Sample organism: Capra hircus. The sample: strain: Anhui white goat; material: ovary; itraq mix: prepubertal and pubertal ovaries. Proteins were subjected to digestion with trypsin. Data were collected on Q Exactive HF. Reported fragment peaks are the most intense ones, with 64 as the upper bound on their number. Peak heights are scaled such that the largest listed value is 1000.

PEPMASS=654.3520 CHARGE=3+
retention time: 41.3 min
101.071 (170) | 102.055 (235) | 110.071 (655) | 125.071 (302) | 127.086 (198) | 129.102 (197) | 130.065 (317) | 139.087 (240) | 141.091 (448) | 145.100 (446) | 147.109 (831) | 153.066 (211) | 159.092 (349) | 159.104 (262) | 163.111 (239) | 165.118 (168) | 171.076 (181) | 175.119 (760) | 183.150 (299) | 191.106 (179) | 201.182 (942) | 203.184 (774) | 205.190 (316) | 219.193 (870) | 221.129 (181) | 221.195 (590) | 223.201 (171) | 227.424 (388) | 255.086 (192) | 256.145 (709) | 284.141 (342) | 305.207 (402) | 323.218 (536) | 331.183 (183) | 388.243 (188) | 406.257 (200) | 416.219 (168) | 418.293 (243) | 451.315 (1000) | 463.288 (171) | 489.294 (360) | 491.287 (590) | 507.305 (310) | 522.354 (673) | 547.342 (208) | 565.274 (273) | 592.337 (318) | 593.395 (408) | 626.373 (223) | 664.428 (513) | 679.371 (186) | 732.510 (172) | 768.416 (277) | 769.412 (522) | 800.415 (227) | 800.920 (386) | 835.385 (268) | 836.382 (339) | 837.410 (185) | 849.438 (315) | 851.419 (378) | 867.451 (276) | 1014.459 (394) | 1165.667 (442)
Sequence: (itraq8)-WTSTSM(ox)PWAAAK(itraq8)
P(correct): 0.99
Modifications: an iTRAQ 8-plex tag on the N-terminus, oxidation on M6 and an iTRAQ 8-plex tag on K12
Elemental formula: C75[13C]14H137N21[15N]2O24S
Precursor mass error: +0.2 ppm
Matched intensity: 20%
Bonds covered: 8 of 11
Observed mass: 1960.034 Da
Order taken from the database: T4-S5, M6-W8
Explained peaks:
101.071 (170) ? | 102.055 (235) ? | 110.071 (655) ? | 125.071 (302) ? | 127.086 (198) ? | 129.102 (197) ? | 130.065 (317) ? | 139.087 (240) ? | 141.091 (448) ? | 145.100 (446) ? | 147.109 (831) ? | 153.066 (211) ? | 159.092 (349) Imm-W | 159.104 (262) ? | 163.111 (239) ? | 165.118 (168) ? | 171.076 (181) ? | 175.119 (760) ? | 183.150 (299) ? | 191.106 (179) ? | 201.182 (942) ? | 203.184 (774) ? | 205.190 (316) ? | 219.193 (870) ? | 221.129 (181) ? | 221.195 (590) ? | 223.201 (171) ? | 227.424 (388) ? | 255.086 (192) ? | 256.145 (709) ? | 284.141 (342) ? | 305.207 (402) ? | 323.218 (536) ? | 331.183 (183) ? | 388.243 (188) ? | 406.257 (200) ? | 416.219 (168) ? | 418.293 (243) ? | 451.315 (1000) y1 | 463.288 (171) a1 | 489.294 (360) ? | 491.287 (590) b1 | 507.305 (310) ? | 522.354 (673) y2 | 547.342 (208) ? | 565.274 (273) ? | 592.337 (318) b2 | 593.395 (408) y3 | 626.373 (223) ? | 664.428 (513) y4 | 679.371 (186) b3 | 732.510 (172) ? | 768.416 (277) ? | 769.412 (522) ? | 800.415 (227) ? | 800.920 (386) ? | 835.385 (268) ? | 836.382 (339) ? | 837.410 (185) ? | 849.438 (315) b5-H2O | 851.419 (378) ? | 867.451 (276) b5 | 1014.459 (394) ? | 1165.667 (442) ?